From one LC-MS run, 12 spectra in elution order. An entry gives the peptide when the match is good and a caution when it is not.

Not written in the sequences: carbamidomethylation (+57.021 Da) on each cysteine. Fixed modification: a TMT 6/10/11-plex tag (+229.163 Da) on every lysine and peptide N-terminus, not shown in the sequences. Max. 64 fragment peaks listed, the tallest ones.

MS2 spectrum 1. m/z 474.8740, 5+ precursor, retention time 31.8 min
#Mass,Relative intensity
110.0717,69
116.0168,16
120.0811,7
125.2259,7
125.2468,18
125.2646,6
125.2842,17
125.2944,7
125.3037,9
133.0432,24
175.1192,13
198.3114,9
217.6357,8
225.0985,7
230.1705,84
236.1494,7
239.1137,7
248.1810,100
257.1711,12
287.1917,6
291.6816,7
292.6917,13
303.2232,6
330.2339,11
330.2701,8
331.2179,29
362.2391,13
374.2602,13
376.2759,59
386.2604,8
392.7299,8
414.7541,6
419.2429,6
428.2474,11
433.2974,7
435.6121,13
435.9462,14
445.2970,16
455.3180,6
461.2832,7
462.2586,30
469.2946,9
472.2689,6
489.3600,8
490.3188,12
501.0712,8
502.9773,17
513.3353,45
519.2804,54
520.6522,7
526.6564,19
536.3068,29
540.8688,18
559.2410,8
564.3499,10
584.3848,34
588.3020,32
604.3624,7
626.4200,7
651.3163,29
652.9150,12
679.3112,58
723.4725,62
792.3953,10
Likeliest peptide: TMGCLATTHSKPIHK at M+1, 99%
Assignments:
m/z 110.07: imm. H
m/z 133.04: imm. C(cam)
m/z 225.10: internal HS
m/z 230.17: intact tag
m/z 239.11: internal TH
m/z 257.17: y2++
m/z 303.22: a1
m/z 331.22: b1
m/z 362.24: y4++
m/z 376.28: y1
m/z 435.61: y7+++
m/z 435.95: y7+++ 13C
m/z 445.30: internal SK
m/z 455.32: internal KP
m/z 462.26: b2
m/z 469.29: y8+++
m/z 502.98: y9+++
m/z 513.34: y2
m/z 519.28: b3
m/z 526.66: y10+++
m/z 540.87: y5++
m/z 564.35: y11+++
m/z 584.38: y6++
m/z 626.42: y3
m/z 651.32: a4
m/z 652.92: y7++
m/z 679.31: b4
m/z 723.47: y4
m/z 792.40: b5

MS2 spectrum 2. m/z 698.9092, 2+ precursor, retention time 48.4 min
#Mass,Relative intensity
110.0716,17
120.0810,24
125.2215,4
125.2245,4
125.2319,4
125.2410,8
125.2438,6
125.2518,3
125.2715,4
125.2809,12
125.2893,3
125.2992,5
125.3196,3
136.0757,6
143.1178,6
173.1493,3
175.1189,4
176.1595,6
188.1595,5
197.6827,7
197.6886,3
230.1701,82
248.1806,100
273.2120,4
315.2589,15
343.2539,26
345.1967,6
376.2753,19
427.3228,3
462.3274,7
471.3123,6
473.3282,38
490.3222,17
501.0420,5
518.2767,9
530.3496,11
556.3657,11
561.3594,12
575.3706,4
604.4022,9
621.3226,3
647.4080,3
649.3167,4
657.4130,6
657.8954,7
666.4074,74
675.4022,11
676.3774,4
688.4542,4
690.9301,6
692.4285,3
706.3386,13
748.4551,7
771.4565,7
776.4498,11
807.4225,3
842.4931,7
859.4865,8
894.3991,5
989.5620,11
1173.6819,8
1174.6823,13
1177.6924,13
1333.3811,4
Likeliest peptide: LFANTM[Oxidation]PK at M+1, 99%
Source protein: Dimethylglycine dehydrogenase (DMGDH, A0A8C5A398)
Assignments:
m/z 120.08: imm. F
m/z 230.17: intact tag
m/z 315.26: a1
m/z 343.25: b1
m/z 376.28: y1
m/z 462.33: a2
m/z 473.33: y2
m/z 490.32: b2
m/z 518.28: y7-H2O++
m/z 556.37: y3-CH4SO
m/z 561.36: b3
m/z 647.41: a4
m/z 657.41: y4-CH4SO
m/z 666.41: p-CH4SO++
m/z 675.40: b4
m/z 748.46: a5
m/z 771.46: y5-CH4SO
m/z 776.45: b5
m/z 842.49: y6-CH4SO
m/z 859.49: b6-CH4SO
m/z 989.56: y7-CH4SO

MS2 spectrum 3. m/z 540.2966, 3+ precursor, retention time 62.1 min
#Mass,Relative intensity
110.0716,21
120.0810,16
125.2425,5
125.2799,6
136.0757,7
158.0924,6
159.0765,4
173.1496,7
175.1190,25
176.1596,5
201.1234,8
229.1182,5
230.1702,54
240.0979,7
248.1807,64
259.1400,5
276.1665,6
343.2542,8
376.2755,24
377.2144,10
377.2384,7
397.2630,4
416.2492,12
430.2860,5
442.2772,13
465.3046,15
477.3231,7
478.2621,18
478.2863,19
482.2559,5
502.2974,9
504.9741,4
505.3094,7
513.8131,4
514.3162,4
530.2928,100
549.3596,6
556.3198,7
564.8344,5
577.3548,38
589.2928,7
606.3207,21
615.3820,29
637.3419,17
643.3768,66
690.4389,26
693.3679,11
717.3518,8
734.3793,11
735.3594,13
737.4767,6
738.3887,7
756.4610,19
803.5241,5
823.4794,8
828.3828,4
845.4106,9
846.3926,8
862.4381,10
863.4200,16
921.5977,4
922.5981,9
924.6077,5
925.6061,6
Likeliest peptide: WNLLQQ[Deamidated]QTTTR, 65%; else WNLLQ[Deamidated]QQTTTR, 30%
Assignments (best match):
m/z 158.09: y1-NH3
m/z 175.12: y1
m/z 230.17: intact tag
m/z 259.14: y2-NH3
m/z 276.17: y2
m/z 377.21: y3
m/z 416.25: b1
m/z 478.26: y4
m/z 502.30: a2
m/z 530.29: b2
m/z 589.29: y5-NH3
m/z 606.32: y5
m/z 615.38: a3
m/z 643.38: b3
m/z 717.35: y6-H2O
m/z 735.36: y6
m/z 756.46: b4
m/z 845.41: y7-H2O
m/z 846.39: y7-NH3
m/z 863.42: y7

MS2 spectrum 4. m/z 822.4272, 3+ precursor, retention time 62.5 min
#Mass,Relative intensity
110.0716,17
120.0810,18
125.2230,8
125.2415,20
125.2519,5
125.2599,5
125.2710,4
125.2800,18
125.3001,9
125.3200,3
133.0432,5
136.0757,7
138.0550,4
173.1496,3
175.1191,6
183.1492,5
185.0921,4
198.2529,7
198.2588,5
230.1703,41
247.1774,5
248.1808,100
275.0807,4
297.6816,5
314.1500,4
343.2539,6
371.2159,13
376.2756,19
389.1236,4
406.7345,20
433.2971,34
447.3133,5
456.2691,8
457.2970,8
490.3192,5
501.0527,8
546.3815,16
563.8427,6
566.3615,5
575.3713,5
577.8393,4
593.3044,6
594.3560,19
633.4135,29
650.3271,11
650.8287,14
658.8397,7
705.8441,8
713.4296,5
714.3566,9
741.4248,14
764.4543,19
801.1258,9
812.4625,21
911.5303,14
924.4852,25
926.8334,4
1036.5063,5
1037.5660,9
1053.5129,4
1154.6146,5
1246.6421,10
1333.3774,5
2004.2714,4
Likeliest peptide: INHFAVCNNQLCMSLGK at M+1, 99%
Source protein: Vacuolar protein sorting-associated protein 18 homolog (vps18, A0A8C4Z7G0)
Assignments:
m/z 110.07: imm. H
m/z 120.08: imm. F
m/z 133.04: imm. C(cam)
m/z 230.17: intact tag
m/z 275.08: internal CN
m/z 297.68: b3++
m/z 343.25: b1
m/z 371.22: b4++
m/z 376.28: y1
m/z 389.12: internal CNN
m/z 406.73: b5++
m/z 433.30: y2
m/z 456.27: b6++
m/z 457.30: b2
m/z 546.38: y3
m/z 566.36: a3
m/z 593.30: b8++
m/z 594.36: b3
m/z 633.41: y4
m/z 650.33: b9++
m/z 650.83: b9++ 13C
m/z 705.84: b10-NH3++
m/z 713.43: a4
m/z 714.36: b10++
m/z 741.42: b4
m/z 764.45: y5
m/z 812.46: b5
m/z 911.53: b6
m/z 924.49: y6
m/z 1037.57: y7

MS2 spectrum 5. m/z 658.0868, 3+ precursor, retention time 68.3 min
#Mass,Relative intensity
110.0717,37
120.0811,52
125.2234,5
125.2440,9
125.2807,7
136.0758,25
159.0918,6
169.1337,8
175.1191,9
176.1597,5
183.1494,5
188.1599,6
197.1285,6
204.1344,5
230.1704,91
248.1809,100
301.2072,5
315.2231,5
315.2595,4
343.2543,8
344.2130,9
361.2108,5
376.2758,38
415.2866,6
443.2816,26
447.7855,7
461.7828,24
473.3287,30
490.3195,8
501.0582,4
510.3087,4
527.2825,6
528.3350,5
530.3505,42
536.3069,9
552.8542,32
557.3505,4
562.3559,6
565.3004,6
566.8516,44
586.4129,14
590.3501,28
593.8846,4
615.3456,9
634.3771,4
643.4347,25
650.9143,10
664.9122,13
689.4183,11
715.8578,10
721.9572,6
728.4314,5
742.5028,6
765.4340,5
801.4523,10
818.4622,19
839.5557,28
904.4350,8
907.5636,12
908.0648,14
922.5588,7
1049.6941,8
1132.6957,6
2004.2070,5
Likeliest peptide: MGFKPLPVLGPK at M+1, 99%
Source protein: Saccharopine dehydrogenase-like oxidoreductase (LOC115534181, A0A8C5AFM8)
Assignments:
m/z 120.08: imm. F
m/z 230.17: intact tag
m/z 361.21: b1
m/z 376.28: y1
m/z 461.78: b4++
m/z 473.33: y2
m/z 510.31: b5++
m/z 530.35: y3
m/z 562.36: internal GFK
m/z 565.30: b3
m/z 566.85: b6++
m/z 643.43: y4
m/z 664.91: b8++
m/z 742.50: y5
m/z 839.56: y6
m/z 922.56: b4
m/z 1049.69: y8
m/z 1132.70: b6

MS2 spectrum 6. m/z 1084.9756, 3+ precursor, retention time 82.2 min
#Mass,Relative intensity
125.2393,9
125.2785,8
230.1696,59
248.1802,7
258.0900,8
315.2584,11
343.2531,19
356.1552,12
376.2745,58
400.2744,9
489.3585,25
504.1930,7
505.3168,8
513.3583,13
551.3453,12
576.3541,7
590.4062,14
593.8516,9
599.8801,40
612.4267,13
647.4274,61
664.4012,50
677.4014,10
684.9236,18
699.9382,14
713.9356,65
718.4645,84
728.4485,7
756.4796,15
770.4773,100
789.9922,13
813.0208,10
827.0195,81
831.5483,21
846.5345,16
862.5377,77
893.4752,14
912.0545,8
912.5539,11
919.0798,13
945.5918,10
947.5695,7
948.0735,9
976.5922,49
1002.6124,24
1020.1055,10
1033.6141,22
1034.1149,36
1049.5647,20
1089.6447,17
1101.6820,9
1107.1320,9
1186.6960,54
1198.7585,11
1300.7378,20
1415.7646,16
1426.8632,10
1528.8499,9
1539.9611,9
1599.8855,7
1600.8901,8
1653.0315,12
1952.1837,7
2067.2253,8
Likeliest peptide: IGLVNKDEVLLALDNPSGNIAGTLK at M+1, 99%
Source protein: Uricase (A0A8C4ZNL3)
Assignments:
m/z 230.17: intact tag
m/z 315.26: a1
m/z 343.25: b1
m/z 356.16: internal NPSG
m/z 376.27: y1
m/z 400.27: b2
m/z 489.36: y2
m/z 513.36: b3
m/z 590.41: y3
m/z 593.85: y10++
m/z 599.88: b7++
m/z 612.43: b4
m/z 647.43: y4
m/z 664.40: b8++
m/z 713.94: b9++
m/z 718.46: y5
m/z 770.48: b10++
m/z 827.02: b11++
m/z 831.55: y6
m/z 862.54: b12++
m/z 919.08: b13++
m/z 945.59: y7
m/z 976.59: b14++
m/z 1002.61: y8
m/z 1033.61: b15++
m/z 1034.11: b15++ 13C
m/z 1089.64: y9
m/z 1186.70: y10
m/z 1198.76: b7
m/z 1300.74: y11
m/z 1415.76: y12
m/z 1426.86: b9
m/z 1528.85: y13
m/z 1539.96: b10
m/z 1599.89: y14
m/z 1600.89: y14 13C
m/z 1653.03: b11
m/z 1952.18: b14

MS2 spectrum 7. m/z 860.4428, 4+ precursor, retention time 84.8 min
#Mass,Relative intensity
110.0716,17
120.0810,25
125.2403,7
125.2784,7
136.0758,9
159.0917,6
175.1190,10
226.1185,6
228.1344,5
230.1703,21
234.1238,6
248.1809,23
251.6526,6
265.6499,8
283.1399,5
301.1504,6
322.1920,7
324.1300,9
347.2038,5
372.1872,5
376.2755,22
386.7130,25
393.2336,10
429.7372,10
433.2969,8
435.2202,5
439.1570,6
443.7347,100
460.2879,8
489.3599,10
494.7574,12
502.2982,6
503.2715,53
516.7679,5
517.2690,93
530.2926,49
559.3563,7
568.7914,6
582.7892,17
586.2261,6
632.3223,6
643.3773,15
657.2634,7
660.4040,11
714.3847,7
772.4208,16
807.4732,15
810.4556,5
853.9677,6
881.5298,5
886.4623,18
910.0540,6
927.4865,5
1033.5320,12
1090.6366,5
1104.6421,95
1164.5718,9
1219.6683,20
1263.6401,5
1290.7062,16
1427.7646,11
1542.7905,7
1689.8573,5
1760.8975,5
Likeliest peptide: YHLENFMVIN[Deamidated]SVAFDHADPSIFTVLTAR at M+1, 45%; else YHLENFMVINSVAFDHADPSIFTVLTAR at M+2, 40%
Source protein: Homogentisate 1,2-dioxygenase (hgd, A0A8C5CBV2)
Assignments (best match):
m/z 110.07: imm. H
m/z 120.08: imm. F
m/z 136.08: imm. Y
m/z 175.12: y1
m/z 230.17: intact tag
m/z 265.65: b2++
m/z 322.19: b3++
m/z 324.13: internal DHA
m/z 347.20: y3
m/z 386.71: b4++
m/z 393.23: b1
m/z 435.22: b5-NH3++
m/z 439.16: internal DHAD
m/z 443.73: b5++
m/z 460.29: y4
m/z 502.30: a2
m/z 517.27: b6++
m/z 530.29: b2
m/z 559.36: y5
m/z 582.79: b7++
m/z 632.32: b8++
m/z 643.38: b3
m/z 660.40: y6
m/z 714.38: y13++
m/z 772.42: b4
m/z 807.47: y7
m/z 886.46: b5
m/z 1033.53: b6
m/z 1104.64: y10
m/z 1164.57: b7
m/z 1219.67: y11
m/z 1263.64: b8
m/z 1290.71: y12
m/z 1427.76: y13
m/z 1542.79: y14
m/z 1689.86: y15
m/z 1760.90: y16

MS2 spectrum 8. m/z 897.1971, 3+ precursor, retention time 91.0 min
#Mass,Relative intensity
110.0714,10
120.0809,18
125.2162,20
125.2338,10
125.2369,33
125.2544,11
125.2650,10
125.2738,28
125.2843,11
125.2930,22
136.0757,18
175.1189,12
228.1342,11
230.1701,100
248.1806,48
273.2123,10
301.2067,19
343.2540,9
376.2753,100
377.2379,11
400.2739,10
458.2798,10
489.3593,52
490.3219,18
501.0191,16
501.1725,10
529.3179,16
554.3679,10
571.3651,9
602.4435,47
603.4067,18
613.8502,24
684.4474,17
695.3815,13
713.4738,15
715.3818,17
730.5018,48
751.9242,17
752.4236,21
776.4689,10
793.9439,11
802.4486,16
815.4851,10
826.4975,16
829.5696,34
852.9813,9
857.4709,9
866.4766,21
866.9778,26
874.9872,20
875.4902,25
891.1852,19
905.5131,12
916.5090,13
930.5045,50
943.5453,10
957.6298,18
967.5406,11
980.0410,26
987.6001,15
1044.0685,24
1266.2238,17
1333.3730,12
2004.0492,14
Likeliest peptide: AVEADRLIEYLTQQVQLLK at M+1, 99%
Source protein: Aminoacyl tRNA synthetase complex interacting multifunctional protein 1a (AIMP1, A0A8C5FQ04)
Assignments:
m/z 136.08: imm. Y
m/z 228.13: internal QV
m/z 230.17: intact tag
m/z 273.21: a1
m/z 301.21: b1
m/z 376.28: y1
m/z 400.27: b2
m/z 489.36: y2
m/z 529.32: b3
m/z 602.44: y3
m/z 613.85: b9++
m/z 695.38: b10++
m/z 713.47: y4-NH3
m/z 715.38: b5
m/z 730.50: y4
m/z 751.92: b11++
m/z 752.42: b11++ 13C
m/z 802.45: b12++
m/z 829.57: y5
m/z 857.47: b13-H2O++
m/z 866.48: b13++
m/z 866.98: b13++ 13C
m/z 891.19: p-NH3+++
m/z 930.50: b14++
m/z 957.63: y6
m/z 967.54: b7-NH3
m/z 980.04: b15++
m/z 987.60: y14++
m/z 1044.07: b16++

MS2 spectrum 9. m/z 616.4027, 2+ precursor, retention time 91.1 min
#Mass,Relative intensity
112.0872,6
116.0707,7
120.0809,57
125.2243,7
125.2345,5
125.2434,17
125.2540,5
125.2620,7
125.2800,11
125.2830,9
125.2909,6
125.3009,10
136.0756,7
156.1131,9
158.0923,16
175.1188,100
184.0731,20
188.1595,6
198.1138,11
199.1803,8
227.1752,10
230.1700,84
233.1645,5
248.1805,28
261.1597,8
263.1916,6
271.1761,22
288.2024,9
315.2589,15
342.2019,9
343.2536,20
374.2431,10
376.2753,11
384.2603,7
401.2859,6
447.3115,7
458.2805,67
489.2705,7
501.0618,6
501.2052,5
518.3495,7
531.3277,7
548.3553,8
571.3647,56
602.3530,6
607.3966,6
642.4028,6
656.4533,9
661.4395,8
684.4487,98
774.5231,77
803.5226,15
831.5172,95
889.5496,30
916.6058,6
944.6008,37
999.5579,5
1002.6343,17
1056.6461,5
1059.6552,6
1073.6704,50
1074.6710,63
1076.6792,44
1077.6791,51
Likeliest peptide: LDLLFLLR, 50%; else LDIIFIIR, 50%
Assignments (best match):
m/z 112.09: imm. R-NH3
m/z 120.08: imm. F
m/z 158.09: y1-NH3
m/z 175.12: y1
m/z 199.18: internal LL-CO
m/z 227.18: internal LL
m/z 230.17: intact tag
m/z 233.16: internal LF-CO
m/z 261.16: internal LF
m/z 271.18: y2-NH3
m/z 288.20: y2
m/z 315.26: a1
m/z 342.20: internal DLL
m/z 343.25: b1
m/z 374.24: internal LLF
m/z 384.26: y3-NH3
m/z 401.29: y3
m/z 458.28: b2
m/z 489.27: internal DLLF
m/z 531.33: y4-NH3
m/z 548.36: y4
m/z 571.36: b3
m/z 607.40: p-H2O++
m/z 656.45: a4
m/z 661.44: y5
m/z 684.45: b4
m/z 774.52: y6
m/z 803.52: a5
m/z 831.52: b5
m/z 889.55: y7
m/z 916.61: a6
m/z 944.60: b6

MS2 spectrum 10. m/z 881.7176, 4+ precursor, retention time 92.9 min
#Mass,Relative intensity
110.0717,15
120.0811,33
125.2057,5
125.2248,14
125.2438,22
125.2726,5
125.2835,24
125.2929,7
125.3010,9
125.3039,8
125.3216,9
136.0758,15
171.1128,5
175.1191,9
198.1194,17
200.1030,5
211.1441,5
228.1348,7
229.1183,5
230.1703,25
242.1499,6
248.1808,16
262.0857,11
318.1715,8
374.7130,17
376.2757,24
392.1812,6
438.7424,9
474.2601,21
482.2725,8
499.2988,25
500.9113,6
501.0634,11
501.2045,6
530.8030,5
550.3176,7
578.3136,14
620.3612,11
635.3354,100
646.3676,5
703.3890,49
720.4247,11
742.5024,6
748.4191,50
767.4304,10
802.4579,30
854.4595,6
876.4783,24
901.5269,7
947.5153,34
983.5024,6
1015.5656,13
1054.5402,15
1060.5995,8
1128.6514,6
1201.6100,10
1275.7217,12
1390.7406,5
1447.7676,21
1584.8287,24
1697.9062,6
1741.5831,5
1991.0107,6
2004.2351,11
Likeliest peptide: AGGYGIQALGGM[Oxidation]LVEYIHGDFLNVVGFPLNR at M+1, 99%
Source protein: Acetylserotonin O-methyltransferase-like (ASMTL, A0A8C5CV78)
Assignments:
m/z 110.07: imm. H
m/z 120.08: imm. F
m/z 136.08: imm. Y
m/z 171.11: internal GI
m/z 175.12: y1
m/z 200.10: internal QA
m/z 211.14: internal PL
m/z 228.13: internal LN
m/z 229.12: internal VE
m/z 230.17: intact tag
m/z 242.15: internal IQ
m/z 262.09: internal GGM[Oxidation]
m/z 392.18: internal VEY
m/z 482.27: y4-NH3
m/z 499.30: y4
m/z 550.32: a4
m/z 578.31: b4
m/z 635.34: b5
m/z 646.37: y5
m/z 703.39: y6
m/z 720.42: a6
m/z 748.42: b6
m/z 802.46: y7
m/z 876.48: b7
m/z 901.53: y8
m/z 947.52: b8
m/z 1015.57: y9
m/z 1060.60: b9
m/z 1128.65: y10
m/z 1275.72: y11
m/z 1390.74: y12
m/z 1447.77: y13
m/z 1584.83: y14
m/z 1697.91: y15

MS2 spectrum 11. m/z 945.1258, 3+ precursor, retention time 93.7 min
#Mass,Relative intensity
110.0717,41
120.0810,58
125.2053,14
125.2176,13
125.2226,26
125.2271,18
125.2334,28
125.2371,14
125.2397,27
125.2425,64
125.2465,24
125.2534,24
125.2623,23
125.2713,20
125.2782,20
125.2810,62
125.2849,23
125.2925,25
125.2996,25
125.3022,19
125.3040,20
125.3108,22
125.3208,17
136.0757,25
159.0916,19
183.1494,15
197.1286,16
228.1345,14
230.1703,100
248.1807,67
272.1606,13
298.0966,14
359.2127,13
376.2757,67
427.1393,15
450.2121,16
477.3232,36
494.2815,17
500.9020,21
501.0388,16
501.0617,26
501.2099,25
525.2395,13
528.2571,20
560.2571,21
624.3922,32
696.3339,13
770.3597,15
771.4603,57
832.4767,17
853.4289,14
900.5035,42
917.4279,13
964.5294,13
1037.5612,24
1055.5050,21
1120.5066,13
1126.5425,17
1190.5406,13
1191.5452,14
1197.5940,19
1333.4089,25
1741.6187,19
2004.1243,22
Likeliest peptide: EYM[Oxidation]TFMAAVTMICHEFFTK at M+2, 99%
Source protein: Protein S100 (LOC115535334, A0A8C4ZUG6)
Assignments:
m/z 110.07: imm. H
m/z 120.08: imm. F
m/z 136.08: imm. Y
m/z 230.17: intact tag
m/z 272.16: internal AVT
m/z 359.21: b1
m/z 376.28: y1
m/z 427.14: internal CHE
m/z 477.32: y2
m/z 494.28: a2
m/z 624.39: y3
m/z 770.36: b4
m/z 771.46: y4
m/z 853.43: b5-CH4SO
m/z 900.50: y5
m/z 917.43: b5
m/z 1037.56: y6
m/z 1055.51: b7-CH4SO
m/z 1126.54: b8-CH4SO
m/z 1190.54: b8
m/z 1191.55: b8 13C
m/z 1197.59: y7

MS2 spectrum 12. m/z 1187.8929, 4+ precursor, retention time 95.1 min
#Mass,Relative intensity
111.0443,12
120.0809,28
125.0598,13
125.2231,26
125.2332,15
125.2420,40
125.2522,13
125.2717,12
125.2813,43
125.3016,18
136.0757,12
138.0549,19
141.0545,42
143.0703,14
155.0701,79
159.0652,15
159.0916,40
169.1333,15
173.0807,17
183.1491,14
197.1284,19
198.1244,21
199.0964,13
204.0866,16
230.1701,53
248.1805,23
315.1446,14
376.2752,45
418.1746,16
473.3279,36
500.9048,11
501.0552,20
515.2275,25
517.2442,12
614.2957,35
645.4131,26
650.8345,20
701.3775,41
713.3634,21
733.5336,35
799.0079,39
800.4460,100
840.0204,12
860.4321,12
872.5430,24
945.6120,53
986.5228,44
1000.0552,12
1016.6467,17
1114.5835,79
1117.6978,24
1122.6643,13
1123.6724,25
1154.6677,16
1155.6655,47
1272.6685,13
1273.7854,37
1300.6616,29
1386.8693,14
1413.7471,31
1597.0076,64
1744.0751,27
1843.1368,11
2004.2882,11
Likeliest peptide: QQSQVWQWLSFADNELTPVSCAVVFPLLGVTAPDKK at M+2, 45%; else QQSQVWQWLSFADN[Deamidated]ELTPVSCAVVFPLLGVTAPDKK at M+1, 45%
Source protein: Valine--tRNA ligase (vars1, A0A8C5CQU4)
Assignments (best match):
m/z 120.08: imm. F
m/z 159.09: imm. W
m/z 169.13: internal PV-CO
m/z 197.13: internal PV
m/z 230.17: intact tag
m/z 315.14: internal WQ
m/z 376.28: y1
m/z 418.17: internal VSCA
m/z 515.23: internal PVSCA
m/z 614.30: internal PVSCAV
m/z 701.38: b4
m/z 733.53: y2
m/z 799.01: y11++
m/z 800.45: b5
m/z 872.54: y12++
m/z 945.61: y4
m/z 986.52: b6
m/z 1016.65: y5
m/z 1114.58: b7
m/z 1117.70: y6
m/z 1272.67: a8
m/z 1273.79: y8
m/z 1300.66: b8
m/z 1386.87: y9
m/z 1413.75: b9
m/z 1597.01: y11
m/z 1744.08: y12
m/z 1843.14: y13

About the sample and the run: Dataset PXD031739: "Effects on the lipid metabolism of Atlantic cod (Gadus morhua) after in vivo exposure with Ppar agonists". The sample analysed here came from Gadus morhua. Juvenile male Atlantic cod were injected with the Ppar agonists WY-14,643 or GW501516 at low and high dose, or with solvent control. Liver proteomics with TMT 10-plex labelling was used to study effects on lipid metabolism. Liver lysed in urea, trypsin digested, TMT 10-plex labelled, high-pH reversed-phase fractionated into 8 fractions, 2-hour nano-LC gradient, Q Exactive HF. Conditions of this sample: material: liver. Cleavage enzyme: trypsin. Fragmentation was done with HCD.